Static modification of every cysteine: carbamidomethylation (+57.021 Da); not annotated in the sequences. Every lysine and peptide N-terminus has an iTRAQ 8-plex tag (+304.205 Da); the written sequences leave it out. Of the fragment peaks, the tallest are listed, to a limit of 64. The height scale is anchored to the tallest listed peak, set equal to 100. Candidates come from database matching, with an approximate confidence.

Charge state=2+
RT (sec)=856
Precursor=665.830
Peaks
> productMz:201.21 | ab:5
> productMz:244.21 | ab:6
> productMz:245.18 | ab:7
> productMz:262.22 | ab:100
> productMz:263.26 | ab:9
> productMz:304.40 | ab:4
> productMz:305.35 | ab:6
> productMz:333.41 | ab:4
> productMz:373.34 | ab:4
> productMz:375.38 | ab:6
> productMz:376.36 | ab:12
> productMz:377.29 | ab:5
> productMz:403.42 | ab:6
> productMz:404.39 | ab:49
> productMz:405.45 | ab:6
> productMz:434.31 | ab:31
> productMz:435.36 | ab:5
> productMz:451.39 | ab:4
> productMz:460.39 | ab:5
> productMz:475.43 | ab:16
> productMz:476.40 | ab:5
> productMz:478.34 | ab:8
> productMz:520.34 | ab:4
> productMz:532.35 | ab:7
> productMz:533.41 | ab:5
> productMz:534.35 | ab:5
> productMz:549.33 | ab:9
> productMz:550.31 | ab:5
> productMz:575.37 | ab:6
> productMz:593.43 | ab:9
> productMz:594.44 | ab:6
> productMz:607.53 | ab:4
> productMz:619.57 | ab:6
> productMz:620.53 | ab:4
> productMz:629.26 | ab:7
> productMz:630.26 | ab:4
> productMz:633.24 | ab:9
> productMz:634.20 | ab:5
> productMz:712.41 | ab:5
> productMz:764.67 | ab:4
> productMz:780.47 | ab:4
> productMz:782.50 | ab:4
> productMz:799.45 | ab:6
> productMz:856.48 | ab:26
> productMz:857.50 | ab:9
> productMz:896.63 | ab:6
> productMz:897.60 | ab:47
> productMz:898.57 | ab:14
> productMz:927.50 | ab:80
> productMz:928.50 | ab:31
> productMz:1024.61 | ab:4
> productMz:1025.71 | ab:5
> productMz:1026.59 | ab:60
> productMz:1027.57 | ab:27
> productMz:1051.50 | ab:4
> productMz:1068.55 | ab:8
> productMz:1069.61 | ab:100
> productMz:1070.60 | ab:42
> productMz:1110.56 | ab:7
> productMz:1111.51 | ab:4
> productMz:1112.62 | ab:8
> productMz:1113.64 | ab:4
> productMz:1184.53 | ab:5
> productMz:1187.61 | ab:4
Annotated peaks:
  262.22 y2
  1069.61 b8
  927.50 y9
  404.39 b1
  897.60 b6
  1070.60 b8+i
  434.31 y4
  928.50 y9+i
  856.48 y8
  475.43 b2
  898.57 b6+i
  376.36 a1
  857.50 y8+i
  549.33 y5
  245.18 y2-17
  799.45 y7
  619.57 b4
  405.45 b1+i
  244.21 y2-18
  435.36 y4+i
  377.29 y3
  476.40 b2+i
  712.41 y6
  782.50 b5
  1051.50 b8-18
  764.67 b5-18
ID: VAGSYDGDSR
Match probability: 0.99
Formula: C48[13C]7H87N16[15N]O21
Calculated monoisotopic mass: 1329.6468 Da
Intensity explained: 69%
Measured neutral mass: 1329.645 Da

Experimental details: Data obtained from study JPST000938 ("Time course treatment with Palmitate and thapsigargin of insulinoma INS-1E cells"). Material from Rattus rattus was analysed. Conditions of this sample: material: INS-1E insulinoma cells; strain: INS-1E. Cleavage enzyme: trypsin. Setup: LTQ Orbitrap Velos, CID. Fragment masses are of low resolution, good to about 0.5 m/z.